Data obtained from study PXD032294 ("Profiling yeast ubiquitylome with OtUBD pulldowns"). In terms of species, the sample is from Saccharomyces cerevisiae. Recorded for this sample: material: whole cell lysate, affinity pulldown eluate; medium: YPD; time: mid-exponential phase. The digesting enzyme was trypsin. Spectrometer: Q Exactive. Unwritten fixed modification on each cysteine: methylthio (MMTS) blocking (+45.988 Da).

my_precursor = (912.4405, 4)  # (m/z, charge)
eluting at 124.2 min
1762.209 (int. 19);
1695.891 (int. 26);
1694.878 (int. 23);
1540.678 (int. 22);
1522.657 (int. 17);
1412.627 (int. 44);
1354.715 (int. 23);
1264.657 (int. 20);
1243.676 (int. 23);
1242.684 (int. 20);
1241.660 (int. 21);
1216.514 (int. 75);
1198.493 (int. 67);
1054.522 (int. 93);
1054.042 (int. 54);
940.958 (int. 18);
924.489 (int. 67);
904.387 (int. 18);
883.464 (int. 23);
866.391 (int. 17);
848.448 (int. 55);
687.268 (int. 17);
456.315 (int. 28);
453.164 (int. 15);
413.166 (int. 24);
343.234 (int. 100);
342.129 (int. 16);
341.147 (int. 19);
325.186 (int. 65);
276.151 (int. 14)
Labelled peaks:
mz,ion
343.234,y3+ +PVK
456.315,y4+ +I
1241.660,y11+
1694.878,y15+
883.464,y16++ +A
1054.042,y19++ +PED
1216.514,b11+
1412.627,b13+ +PV
1540.678,b14+ +Q
1198.493,b11-H2O+
1522.657,b14-H2O+
325.186,int. PVQ
342.129,int. PED
413.166,int. PEDA
1695.891,y15+ M+1
Best match: ELESAAYDHAEPVQPEDAPQDIANDELKDIPVK
P(correct): 90%
Modified residues: none; Chemical formula: C158H244N40O59; Calculated monoisotopic mass: 3645.7322 Da; Mass error: +0.2 ppm; Matched intensity: 58%; Bonds covered: 8 of 32; Protein: 3-isopropylmalate dehydratase (LEU1, P07264); Location: 500-532; Organism: Saccharomyces cerevisiae